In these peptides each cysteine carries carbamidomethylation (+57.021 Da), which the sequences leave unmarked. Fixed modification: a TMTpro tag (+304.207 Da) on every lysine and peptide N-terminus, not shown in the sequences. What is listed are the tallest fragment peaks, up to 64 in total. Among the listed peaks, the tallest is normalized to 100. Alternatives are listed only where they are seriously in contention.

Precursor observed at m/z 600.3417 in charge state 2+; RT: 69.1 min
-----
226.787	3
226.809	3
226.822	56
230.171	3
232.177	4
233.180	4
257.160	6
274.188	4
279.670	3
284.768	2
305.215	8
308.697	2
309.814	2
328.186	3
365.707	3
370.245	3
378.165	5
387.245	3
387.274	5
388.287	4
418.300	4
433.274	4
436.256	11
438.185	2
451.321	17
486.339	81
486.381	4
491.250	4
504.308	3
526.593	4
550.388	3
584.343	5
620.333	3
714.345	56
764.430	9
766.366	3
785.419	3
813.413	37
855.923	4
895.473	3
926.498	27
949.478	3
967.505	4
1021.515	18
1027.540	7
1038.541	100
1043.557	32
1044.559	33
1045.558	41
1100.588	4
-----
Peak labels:
| m/z | ion |
|---|---|
| 486.339 | y4 |
| 714.345 | b3 |
| 813.413 | b4 |
| 926.498 | b5 |
| 436.256 | b1 |
| 764.430 | y6 |
| 305.215 | intact tag |
| 257.160 | y2-NH3 |
| 387.274 | y3 |
| 584.343 | y5-NH3 |
| 378.165 | int. YDV |
| 491.250 | int. YDVL |
| 274.188 | y2 |
| 785.419 | a4 |
| 328.186 | int. DVL |
| 370.245 | y3-NH3 |
Proposed peptide: MYDVLVR
Confidence: 90%
Monoisotopic mass: 1198.6705 Da
Share of listed intensity explained: 41%
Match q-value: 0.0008
Protein match: ATP-dependent DNA helicase RecG (recG, Q6MKR1)
Position in protein: 87-93
Residues whose order the peaks leave open: Y2-D3, V6-R7

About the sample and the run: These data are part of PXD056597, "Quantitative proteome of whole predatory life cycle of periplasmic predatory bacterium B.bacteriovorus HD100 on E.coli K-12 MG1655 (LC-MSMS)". organism=Bdellovibrio bacteriovorus HD100. Experimental condition: strain: HD100 and K-12 MG1655; material: cell pellet; genotype: wild type; medium: Ca/HEPES buffer. Enzyme: trypsin. The data come from Orbitrap Fusion Lumos.